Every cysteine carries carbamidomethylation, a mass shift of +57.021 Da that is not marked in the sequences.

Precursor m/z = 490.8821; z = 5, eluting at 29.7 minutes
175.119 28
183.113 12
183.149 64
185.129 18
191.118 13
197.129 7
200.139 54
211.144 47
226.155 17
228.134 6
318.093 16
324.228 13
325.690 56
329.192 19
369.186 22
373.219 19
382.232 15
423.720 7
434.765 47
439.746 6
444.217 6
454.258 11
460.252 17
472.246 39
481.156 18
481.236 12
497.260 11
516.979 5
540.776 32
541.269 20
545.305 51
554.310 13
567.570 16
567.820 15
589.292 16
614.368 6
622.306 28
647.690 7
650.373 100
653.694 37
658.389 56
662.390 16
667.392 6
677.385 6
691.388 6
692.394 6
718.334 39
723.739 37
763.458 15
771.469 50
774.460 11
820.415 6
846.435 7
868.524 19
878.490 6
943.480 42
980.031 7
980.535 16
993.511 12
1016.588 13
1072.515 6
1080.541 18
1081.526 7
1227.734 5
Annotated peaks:
175.119	y1
373.219	y3
460.252	y4
589.292	y5
718.334	y6
846.435	y7
423.720	y7++
943.480	y8
472.246	y8++
980.031	y17++
653.694	y17+++
691.388	y18+++
723.739	y19+++
185.129	b2
980.535	y17++ M+1
ID: ALPPLPRPPTPKLEPKEESPTR (very high)
Elemental formula: C111H184N30O32
Theoretical neutral mass: 2449.3693 Da
Precursor error: +2.0 ppm
Share of listed intensity explained: 25%
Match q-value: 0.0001
Protein: NAD-dependent protein deacylase sirtuin-6 (SIRT6, Q8N6T7)
Protein positions: 285-306
Neutral mass: 2449.374 Da

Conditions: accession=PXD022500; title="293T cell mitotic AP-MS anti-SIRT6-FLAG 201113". Source species: Homo sapiens. Paclitaxel-arrested 293T cells lysed, anti-FLAG immunoprecipitation, SDS-PAGE, in-gel tryptic digestion; nano-LC C18 120 min gradient, Q Exactive HF-X DDA, ion trap CID MS/MS; Sequest HT/Proteome Discoverer and SAINT scoring. Recorded for this sample: strain: HEK293T; material: cells; treatment: paclitaxel (mitotic arrest); time: mitosis; medium: DMEM with 10% fetal bovine serum; extract: anti-FLAG immunoprecipitation, in-gel digest. The protein sample was treated with trypsin for digestion. Fragmented using HCD.